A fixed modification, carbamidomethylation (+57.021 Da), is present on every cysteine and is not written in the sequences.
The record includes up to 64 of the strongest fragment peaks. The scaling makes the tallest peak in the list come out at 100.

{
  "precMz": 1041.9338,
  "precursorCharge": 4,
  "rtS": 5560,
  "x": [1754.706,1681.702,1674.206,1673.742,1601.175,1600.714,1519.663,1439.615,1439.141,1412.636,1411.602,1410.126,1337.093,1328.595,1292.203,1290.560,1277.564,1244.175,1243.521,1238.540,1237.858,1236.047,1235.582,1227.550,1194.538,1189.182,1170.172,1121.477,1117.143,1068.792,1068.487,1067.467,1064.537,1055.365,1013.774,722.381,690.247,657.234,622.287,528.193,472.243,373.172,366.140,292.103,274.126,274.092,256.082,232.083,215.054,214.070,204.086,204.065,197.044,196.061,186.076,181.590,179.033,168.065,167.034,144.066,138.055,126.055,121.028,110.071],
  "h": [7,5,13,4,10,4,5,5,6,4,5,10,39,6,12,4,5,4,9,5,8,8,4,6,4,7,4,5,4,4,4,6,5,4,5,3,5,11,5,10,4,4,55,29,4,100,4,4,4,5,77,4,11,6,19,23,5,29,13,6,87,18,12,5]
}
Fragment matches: [(110.07, "immonium H"), (138.06, "oxonium HexNAc fragment"), (144.07, "oxonium HexNAc fragment"), (168.07, "oxonium HexNAc-2H2O"), (186.08, "oxonium HexNAc-H2O"), (204.09, "oxonium HexNAc"), (274.09, "oxonium NeuAc-H2O"), (292.10, "oxonium NeuAc"), (366.14, "oxonium HexHexNAc"), (373.17, "b_4"), (472.24, "b_5"), (528.19, "oxonium Hex2HexNAc"), (622.29, "y_5"), (657.23, "oxonium HexHexNAcNeuAc"), (722.38, "b_7"), (1064.54, "b_10"), (1067.47, "Y4 3+"), (1121.48, "Y5 3+"), (1243.52, "y_11"), (1337.09, "Y1 2+"), (1410.13, "Y1+Fuc 2+"), (1412.64, "b_13-NH3"), (1519.66, "Y3 2+"), (1600.71, "b_15"), (1681.70, "Y5 2+")]
Likeliest peptide: DGSIVIHNLDYSDN(+1694.60)GTFTCDVK
Probability correct: 90%
Next best: none
Modifications: an N-glycan of composition HexNAc3Hex4Fuc1NeuAc1 on N14 | Formula: C170H266N32O86S | Monoisotopic mass: 4163.7146 Da | Precursor error: -2.0 ppm | Matched intensity: 67% | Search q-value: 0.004 | Protein match: Myelin protein P0 (MPZ, P25189) | Location: 109-130 | Neutral mass: 4163.706 Da | Stretches of unproven order: D1-I4, I6-H7, N8-D10, S12-G15, T16-F17, T18-K22

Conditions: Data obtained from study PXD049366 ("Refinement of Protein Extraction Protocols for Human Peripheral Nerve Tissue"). The specimen is from Homo sapiens. Sample details: material: sural nerve tissue, fresh frozen; extract: RIPA buffer, Bullet Blender. Proteolysis was carried out with trypsin. Acquisition details: instrument Orbitrap Eclipse, fragmentation HCD.